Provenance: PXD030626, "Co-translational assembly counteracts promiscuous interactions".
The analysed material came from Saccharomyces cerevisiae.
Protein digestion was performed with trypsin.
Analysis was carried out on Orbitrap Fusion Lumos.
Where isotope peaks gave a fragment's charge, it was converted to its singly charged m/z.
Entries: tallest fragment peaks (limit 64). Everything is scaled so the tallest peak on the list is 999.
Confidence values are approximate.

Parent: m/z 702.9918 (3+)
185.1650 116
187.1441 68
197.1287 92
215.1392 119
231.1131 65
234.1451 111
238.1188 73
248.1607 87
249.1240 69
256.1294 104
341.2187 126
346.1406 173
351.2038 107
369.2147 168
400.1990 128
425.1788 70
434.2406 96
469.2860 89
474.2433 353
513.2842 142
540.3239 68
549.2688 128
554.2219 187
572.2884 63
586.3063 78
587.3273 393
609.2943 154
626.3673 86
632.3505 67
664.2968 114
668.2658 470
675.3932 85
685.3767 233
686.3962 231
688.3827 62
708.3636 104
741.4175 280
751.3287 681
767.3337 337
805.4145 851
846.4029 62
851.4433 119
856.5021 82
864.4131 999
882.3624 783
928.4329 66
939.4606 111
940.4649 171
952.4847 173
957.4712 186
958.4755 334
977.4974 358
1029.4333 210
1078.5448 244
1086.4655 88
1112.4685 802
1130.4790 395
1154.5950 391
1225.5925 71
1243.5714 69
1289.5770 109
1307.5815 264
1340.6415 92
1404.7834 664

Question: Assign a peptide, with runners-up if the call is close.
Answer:
* HTDAENVDFTILSDDWTK | 99%

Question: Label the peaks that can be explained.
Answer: 248.1607 y2, 434.2406 y3, 549.2688 y4, 664.2968 y5, 751.3287 y6, 864.4131 y7, 977.4974 y8, 1078.5448 y9, 1340.6415 y11, 425.1788 b4, 554.2219 b5, 668.2658 b6, 767.3337 b7, 882.3624 b8, 1029.4333 b9, 1130.4790 b10, 1243.5714 b11, 846.4029 y7-H2O, 1112.4685 b10-H2O, 187.1441 internal TI-CO, 197.1287 internal TI-H2O, 215.1392 internal TI, 231.1131 internal FT-H2O, 249.1240 internal FT

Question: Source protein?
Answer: Ribosome biogenesis protein ENP2 (ENP2, P48234), residues 96 to 113.

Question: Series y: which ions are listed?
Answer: y2, y3, y4, y5, y6, y7, y8, y9 and y11.